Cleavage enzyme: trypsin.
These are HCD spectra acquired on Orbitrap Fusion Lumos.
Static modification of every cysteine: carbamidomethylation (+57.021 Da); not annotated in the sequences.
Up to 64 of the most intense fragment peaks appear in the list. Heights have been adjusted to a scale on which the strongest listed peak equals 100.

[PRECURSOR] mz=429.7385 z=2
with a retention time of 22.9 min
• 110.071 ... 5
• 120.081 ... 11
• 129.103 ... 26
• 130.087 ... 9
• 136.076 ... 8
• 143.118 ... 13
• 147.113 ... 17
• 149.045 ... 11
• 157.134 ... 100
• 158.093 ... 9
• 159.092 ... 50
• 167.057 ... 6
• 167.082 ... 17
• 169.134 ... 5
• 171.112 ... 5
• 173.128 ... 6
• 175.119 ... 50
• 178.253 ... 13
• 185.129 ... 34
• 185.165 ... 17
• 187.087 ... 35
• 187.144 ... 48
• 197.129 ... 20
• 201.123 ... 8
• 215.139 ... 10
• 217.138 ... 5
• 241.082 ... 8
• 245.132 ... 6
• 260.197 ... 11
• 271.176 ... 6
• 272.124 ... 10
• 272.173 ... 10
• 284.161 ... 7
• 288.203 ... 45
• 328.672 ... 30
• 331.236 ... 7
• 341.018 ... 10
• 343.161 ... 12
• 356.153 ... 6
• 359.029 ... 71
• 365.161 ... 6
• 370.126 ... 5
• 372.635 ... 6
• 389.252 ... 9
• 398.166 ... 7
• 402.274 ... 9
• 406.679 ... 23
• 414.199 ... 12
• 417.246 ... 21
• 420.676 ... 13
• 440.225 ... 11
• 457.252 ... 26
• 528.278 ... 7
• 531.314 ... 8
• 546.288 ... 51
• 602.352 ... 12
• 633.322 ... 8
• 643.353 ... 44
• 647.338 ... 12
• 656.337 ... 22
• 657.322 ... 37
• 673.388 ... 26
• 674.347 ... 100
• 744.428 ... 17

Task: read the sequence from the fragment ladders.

Neutral precursor mass: 857.462 Da, from m/z 429.7385 at charge 2+.

The y ions, taken from the C-terminus, build up from water plus a proton (19.018):
y1 175.119: +156.101 = R
y2 288.203: +113.084 = L/I
y3 417.246: +129.043 = E
y4 546.288: +129.042 = E
y5 674.347: +128.059 = Q
MH+ - last y ion: 184.12 = perhaps A + L/I (order unknown)

So far the sequence reads [gap 184.12]QEELR, with masses in place of the unread parts. Any L could be I.

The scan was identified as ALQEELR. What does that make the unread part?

AL weighs 184.121, for the gap of 184.12.
The whole peptide comes to 857.461 Da, against 857.462 measured.

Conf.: confident, 99%
Explained peaks: 157.134 [a2]; 158.093 [y1-17]; 175.119 [y1]; 185.129 [b2]; 271.176 [y2-17]; 288.203 [y2]; 328.672 [y5-18^2+]; 417.246 [y3]; 528.278 [y4-18]; 546.288 [y4]; 656.337 [y5-18]; 657.322 [y5-17]; 674.347 [y5]